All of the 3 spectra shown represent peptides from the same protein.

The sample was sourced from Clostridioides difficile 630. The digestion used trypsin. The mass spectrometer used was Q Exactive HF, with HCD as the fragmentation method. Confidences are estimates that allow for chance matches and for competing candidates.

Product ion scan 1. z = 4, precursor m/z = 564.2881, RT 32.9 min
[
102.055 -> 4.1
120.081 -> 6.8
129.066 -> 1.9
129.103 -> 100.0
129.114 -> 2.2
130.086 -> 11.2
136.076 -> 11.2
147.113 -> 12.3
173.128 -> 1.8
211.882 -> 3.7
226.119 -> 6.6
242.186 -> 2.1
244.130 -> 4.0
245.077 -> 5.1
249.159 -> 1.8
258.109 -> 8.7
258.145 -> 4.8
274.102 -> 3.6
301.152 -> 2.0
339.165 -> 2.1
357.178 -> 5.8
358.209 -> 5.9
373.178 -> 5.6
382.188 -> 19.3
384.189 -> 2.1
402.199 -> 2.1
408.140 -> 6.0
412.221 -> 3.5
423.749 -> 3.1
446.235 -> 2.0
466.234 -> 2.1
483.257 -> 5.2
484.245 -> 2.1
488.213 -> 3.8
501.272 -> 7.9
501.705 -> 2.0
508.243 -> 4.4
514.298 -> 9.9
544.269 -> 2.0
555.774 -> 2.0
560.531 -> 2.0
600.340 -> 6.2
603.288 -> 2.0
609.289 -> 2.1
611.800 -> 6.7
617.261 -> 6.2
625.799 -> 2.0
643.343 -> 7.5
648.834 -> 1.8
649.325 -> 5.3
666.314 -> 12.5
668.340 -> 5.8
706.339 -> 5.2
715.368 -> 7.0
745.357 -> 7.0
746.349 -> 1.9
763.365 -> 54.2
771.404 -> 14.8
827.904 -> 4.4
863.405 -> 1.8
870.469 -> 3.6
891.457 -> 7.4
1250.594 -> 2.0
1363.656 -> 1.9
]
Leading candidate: KGDTVVDKDEYIKPGTTMEK
Match probability: 0.99
Ions assigned:
147.11 → y1
508.24 → y4
609.29 → y5
666.31 → y6
763.37 → y7
382.19 → y7(2+)
891.46 → y8
446.24 → y8(2+)
648.83 → y11(2+)
706.34 → y12(2+)
827.90 → y14(2+)
301.15 → b3
402.20 → b4
501.27 → b5
600.34 → b6
715.37 → b7
544.27 → b10(2+)
1250.59 → b11
625.80 → b11(2+)
1363.66 → b12
129.10 → y1-18
130.09 → y1-17
258.15 → y2-18
745.36 → y7-18
746.35 → y7-17
373.18 → y7-18(2+)
384.19 → b4-18
483.26 → b5-18
484.25 → b5-17
242.19 → internal IK
244.13 → internal DK
245.08 → internal DE
274.10 → internal GDT
357.18 → internal PGTT
408.14 → internal DEY
617.26 → internal PGTTME
102.06 → Imm-E
136.08 → Imm-Y

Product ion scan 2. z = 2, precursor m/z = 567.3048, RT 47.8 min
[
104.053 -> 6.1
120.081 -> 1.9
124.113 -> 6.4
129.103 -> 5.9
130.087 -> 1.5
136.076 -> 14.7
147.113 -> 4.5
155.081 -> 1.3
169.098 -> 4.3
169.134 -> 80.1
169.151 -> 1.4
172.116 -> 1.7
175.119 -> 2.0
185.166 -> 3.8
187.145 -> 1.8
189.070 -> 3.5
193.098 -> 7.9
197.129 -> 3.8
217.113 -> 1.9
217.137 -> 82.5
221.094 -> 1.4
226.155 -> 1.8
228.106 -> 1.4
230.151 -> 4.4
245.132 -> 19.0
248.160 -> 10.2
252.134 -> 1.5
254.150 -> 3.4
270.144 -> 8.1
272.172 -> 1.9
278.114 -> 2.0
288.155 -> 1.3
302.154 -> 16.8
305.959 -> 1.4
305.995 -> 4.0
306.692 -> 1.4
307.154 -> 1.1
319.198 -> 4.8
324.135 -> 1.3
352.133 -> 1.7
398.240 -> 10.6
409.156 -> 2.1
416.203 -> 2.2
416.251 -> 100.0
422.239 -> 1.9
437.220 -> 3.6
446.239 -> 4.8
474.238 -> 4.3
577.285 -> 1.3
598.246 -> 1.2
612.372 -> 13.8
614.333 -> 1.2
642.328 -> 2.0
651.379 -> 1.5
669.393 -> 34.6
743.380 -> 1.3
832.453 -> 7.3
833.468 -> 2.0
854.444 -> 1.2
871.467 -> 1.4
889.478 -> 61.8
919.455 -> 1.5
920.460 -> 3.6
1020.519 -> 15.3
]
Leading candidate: IMGYGPVPATK
Match probability: 0.99
Ions assigned:
147.11 → y1
248.16 → y2
319.20 → y3
416.25 → y4
612.37 → y6
306.69 → y6(2+)
669.39 → y7
832.45 → y8
889.48 → y9
1020.52 → y10
245.13 → b2
302.15 → b3
129.10 → y1-18
130.09 → y1-17
230.15 → y2-18
398.24 → y4-18
651.38 → y7-18
871.47 → y9-18
217.14 → a2
155.08 → internal GP
169.10 → internal PA
169.13 → internal PV-28
189.07 → internal MG
193.10 → internal GY-28
197.13 → internal PV
221.09 → internal GY
252.13 → internal PAT-18
254.15 → internal GPV
270.14 → internal PAT
278.11 → internal GYG
352.13 → internal MGY
409.16 → internal MGYG
104.05 → Imm-M
136.08 → Imm-Y

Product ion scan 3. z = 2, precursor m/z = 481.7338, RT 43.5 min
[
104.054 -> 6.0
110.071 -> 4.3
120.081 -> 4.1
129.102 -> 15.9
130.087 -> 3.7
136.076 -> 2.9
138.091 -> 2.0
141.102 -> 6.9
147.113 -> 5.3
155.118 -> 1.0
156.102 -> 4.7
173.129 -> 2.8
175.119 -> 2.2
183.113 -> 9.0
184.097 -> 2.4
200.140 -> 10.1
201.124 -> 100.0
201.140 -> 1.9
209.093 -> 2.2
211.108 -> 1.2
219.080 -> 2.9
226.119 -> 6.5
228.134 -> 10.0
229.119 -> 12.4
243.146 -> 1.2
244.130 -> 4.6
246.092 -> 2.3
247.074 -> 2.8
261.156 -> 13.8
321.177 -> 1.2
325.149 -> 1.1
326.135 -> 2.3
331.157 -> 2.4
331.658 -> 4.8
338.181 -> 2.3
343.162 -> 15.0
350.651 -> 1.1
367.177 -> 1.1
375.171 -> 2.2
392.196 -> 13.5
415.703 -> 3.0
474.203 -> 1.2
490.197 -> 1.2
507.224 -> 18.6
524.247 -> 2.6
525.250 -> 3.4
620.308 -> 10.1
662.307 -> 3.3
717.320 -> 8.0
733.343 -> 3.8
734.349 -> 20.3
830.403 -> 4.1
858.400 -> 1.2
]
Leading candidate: DLNIDMNK
Match probability: 0.99
Ions assigned:
147.11 → y1
261.16 → y2
392.20 → y3
507.22 → y4
620.31 → y5
734.35 → y6
229.12 → b2
343.16 → b3
129.10 → y1-18
130.09 → y1-17
243.15 → y2-18
244.13 → y2-17
375.17 → y3-17
490.20 → y4-17
717.32 → y6-17
830.40 → y7-17
415.70 → y7-17(2+)
211.11 → b2-18
325.15 → b3-18
326.14 → b3-17
201.12 → a2
200.14 → internal LN-28
219.08 → internal DM-28
228.13 → internal LN
246.09 → internal MN
247.07 → internal DM
474.20 → internal NIDM
104.05 → Imm-M

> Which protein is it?
Acetyl-CoA acetyltransferase (thlA, Q18AR0).

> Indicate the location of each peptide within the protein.
KGDTVVDKDEYIKPGTTMEK (208-227), IMGYGPVPATK (287-297), DLNIDMNK (329-336).

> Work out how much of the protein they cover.
Covered: 39 of 391 residues = 10%.